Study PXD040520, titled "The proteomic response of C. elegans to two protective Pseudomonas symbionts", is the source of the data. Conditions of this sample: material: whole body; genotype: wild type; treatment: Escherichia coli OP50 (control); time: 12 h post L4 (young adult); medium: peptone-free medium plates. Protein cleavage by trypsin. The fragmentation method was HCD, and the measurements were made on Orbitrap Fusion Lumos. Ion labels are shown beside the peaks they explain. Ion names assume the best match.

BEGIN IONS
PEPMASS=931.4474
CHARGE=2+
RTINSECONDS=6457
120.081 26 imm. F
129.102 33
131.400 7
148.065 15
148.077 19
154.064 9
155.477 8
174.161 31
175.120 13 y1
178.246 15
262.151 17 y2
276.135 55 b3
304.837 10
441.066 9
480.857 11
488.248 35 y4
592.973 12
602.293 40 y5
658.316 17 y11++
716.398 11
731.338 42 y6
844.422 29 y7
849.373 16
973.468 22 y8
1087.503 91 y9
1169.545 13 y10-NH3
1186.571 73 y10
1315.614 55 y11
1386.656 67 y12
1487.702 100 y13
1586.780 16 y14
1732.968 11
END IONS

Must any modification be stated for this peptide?
None to report.

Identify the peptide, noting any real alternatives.
GAFVTAEVNEIENPESR
Match probability: 99%

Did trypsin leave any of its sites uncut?
Missed sites: 0.

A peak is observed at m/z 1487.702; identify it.
The ion observed at m/z 1487.702 is y13. It represents the last 13 residues (TAEVNEIENPESR), charge 1+.

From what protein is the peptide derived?
Transmembrane matrix receptor MUP-4 (mup-4, Q21281), residues 1549 to 1565.

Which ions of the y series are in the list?
y1, y2, y4, y5, y6, y7, y8, y9, y10, y11, y12, y13 and y14.